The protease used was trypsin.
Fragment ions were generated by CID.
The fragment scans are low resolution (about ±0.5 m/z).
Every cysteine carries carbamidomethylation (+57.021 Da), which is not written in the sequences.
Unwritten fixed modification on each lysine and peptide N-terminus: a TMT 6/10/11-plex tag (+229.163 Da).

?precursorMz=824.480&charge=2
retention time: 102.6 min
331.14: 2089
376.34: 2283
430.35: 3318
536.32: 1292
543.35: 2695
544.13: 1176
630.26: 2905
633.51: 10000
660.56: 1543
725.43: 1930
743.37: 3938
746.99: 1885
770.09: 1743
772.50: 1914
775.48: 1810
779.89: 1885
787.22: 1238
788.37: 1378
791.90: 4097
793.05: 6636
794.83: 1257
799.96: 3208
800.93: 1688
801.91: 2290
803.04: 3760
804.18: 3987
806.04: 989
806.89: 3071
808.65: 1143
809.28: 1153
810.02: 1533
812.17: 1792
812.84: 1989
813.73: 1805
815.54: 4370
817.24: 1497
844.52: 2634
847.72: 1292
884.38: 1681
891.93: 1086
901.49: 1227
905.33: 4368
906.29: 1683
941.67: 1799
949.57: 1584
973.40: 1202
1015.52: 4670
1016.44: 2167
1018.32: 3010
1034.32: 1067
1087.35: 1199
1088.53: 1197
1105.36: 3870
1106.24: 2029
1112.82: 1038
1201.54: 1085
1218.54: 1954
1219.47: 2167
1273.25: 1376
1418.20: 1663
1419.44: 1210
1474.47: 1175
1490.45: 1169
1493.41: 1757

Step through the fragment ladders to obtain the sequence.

Given a precursor m/z of 824.480 and a charge of 2+, the neutral mass equals 1646.945 Da.

The y-ion series, read from the C-terminus, with a start of 19.018 (water plus a proton):
y1 376.34: +357.32 = K(+229.16)
y2 536.32: +159.98 = C(+57.02)
y3 633.51: +97.19 = P
y5 804.18: +170.67 = possibly G + N
y6 905.33: +101.15 = T
y7 1018.32: +112.99 = L/I
y8 1105.36: +87.04 = S
y9 1218.54: +113.18 = L/I
MH+ exceeds the last y ion by 429.41, corresponding to possibly A + E, or L/I + S, or T + V, after taking off the terminal +229.16

Start at 1.007 (a proton) and follow the b series from the N-terminus:
b1 331.14: +330.13 = T with the terminal +229.16
b2 430.35: +99.21 = V
b3 543.35: +113.00 = L/I
b4 630.26: +86.91 = S
b5 743.37: +113.11 = L/I
b6 844.52: +101.15 = T
b7 901.49: +56.97 = G
b8 1015.52: +114.03 = N
Step from the final b ion to the whole peptide (MH+ - H2O): 614.42 = unidentified residues

The spectrum is assigned to TVLSLTGNPCK, calculated mass 1646.943 Da. Note that the steps do not separate L from I.

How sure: 0.99
Fragment assignments: 331.14 b1+; 376.34 y1+; 430.35 b2+; 536.32 y2+; 543.35 b3+; 630.26 b4+; 633.51 y3+; 725.43 b5-H2O+; 743.37 b5+; 787.22 y5-NH3+; 804.18 y5+; 815.54 precursor-H2O++; 844.52 b6+; 901.49 b7+; 905.33 y6+; 906.29 y6+ isotope; 1015.52 b8+; 1016.44 b8+ isotope; 1018.32 y7+; 1105.36 y8+; 1106.24 y8+ isotope; 1201.54 y9-NH3+; 1218.54 y9+